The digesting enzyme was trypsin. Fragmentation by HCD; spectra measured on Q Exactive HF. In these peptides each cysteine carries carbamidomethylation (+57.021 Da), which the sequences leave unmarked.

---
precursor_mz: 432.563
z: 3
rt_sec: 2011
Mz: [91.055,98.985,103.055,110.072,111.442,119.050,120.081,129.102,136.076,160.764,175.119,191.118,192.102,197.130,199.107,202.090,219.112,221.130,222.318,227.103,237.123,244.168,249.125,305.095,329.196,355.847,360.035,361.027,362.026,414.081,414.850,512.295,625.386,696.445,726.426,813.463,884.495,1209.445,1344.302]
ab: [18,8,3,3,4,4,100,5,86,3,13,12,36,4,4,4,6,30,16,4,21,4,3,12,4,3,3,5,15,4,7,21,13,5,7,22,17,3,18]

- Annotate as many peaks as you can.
  175.119: y1 +R | 512.295: y4 +SHL | 726.426: y6 +TL | 813.463: y7 +S | 884.495: y8 +A | 237.123: a2 | 191.118: internal FA-CO | 219.112: internal FA | 221.130: internal TF-CO | 249.125: internal TF | 110.072: imm(H) | 120.081: imm(F) | 136.076: imm(Y)

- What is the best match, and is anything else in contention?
  1. YTFASTLSHLR | 0.99

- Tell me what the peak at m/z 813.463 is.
  m/z 813.463 represents y7, namely the last 7 residues (STLSHLR), charge 1+.

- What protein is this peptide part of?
  DNA-directed RNA polymerase subunit beta (SMACR_08679, A0A8S8ZMF5), residues 539 to 549 (shared; other genes: 2).